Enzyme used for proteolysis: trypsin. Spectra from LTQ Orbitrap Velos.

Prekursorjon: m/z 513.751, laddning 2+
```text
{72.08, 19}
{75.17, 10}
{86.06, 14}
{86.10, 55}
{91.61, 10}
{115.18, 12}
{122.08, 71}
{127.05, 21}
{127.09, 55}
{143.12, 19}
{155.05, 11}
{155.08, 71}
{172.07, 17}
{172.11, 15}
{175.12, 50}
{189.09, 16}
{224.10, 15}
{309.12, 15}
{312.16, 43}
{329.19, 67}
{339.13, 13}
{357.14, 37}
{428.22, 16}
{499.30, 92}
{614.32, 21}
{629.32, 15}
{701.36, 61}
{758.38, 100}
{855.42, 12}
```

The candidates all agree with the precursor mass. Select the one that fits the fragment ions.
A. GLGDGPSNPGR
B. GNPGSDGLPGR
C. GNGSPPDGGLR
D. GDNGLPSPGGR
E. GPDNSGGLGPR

Best fit: B
The b and y ion matches total 2 for A, 9 for B, 5 for C, 1 for D and 4 for E.

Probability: 99%
Peak labels:
| m/z | ion |
|---|---|
| 86.10 | imm(L/I) |
| 127.09 | int PG-CO |
| 155.05 | b2-NH3+ |
| 155.08 | int PG |
| 172.07 | b2+ |
| 175.12 | y1+ |
| 309.12 | b4-NH3+ |
| 312.16 | y3-NH3+ |
| 329.19 | y3+ |
| 357.14 | int PGSD |
| 428.22 | y9++ |
| 499.30 | y5+ |
| 614.32 | y6+ |
| 701.36 | y7+ |
| 758.38 | y8+ |
| 855.42 | y9+ |